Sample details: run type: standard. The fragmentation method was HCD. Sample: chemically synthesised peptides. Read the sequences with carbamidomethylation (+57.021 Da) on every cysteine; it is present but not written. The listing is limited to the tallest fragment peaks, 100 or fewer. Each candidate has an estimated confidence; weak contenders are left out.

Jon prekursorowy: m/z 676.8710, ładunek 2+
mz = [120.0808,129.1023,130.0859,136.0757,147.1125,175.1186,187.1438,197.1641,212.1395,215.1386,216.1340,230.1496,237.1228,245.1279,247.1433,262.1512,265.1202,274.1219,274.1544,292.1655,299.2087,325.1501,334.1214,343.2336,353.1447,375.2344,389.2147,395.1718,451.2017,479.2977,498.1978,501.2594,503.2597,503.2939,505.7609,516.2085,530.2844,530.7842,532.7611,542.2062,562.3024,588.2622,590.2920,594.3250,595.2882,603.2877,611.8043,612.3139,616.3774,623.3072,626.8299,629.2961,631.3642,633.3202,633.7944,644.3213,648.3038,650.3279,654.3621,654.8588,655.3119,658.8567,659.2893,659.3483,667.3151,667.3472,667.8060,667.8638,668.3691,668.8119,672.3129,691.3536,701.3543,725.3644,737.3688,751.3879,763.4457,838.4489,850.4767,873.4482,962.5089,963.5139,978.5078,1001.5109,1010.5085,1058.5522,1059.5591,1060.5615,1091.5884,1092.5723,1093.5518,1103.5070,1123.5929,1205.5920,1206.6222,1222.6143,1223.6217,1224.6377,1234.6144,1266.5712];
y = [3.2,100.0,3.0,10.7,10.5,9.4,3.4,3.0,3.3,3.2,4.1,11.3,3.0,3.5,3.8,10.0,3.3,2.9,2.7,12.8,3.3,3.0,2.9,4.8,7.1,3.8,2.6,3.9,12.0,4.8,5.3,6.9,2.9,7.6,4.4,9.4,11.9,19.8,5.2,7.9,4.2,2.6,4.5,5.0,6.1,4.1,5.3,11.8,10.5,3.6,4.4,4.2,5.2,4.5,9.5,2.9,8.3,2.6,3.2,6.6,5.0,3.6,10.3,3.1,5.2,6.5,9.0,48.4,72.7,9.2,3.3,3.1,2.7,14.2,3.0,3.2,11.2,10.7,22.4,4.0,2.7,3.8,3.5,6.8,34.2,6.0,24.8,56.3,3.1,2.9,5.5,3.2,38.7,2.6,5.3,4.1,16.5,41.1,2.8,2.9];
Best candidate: KTLCSFLQISR, 99%
Chemical formula: C59H101N17O17S; Monoisotopic mass: 1351.7282 Da; Cleavages seen: 10 of 10; Observed mass: 1351.727 Da; Order not fixed by the main ion series: none
Labelled peaks:
175.1186 → y1
262.1512 → y2
375.2344 → y3
503.2939 → y4
616.3774 → y5
763.4457 → y6
850.4767 → y7
1010.5085 → y8
505.7609 → y8^2
1123.5929 → y9
562.3024 → y9^2
1224.6377 → y10
230.1496 → b2
343.2336 → b3
503.2597 → b4
590.2920 → b5
737.3688 → b6
978.5078 → b8
1091.5884 → b9
1206.6222 → y10-18
212.1395 → b2-18
667.8638 → p-18^2
120.0808 → F immonium
668.3691 → p-18^2 isotope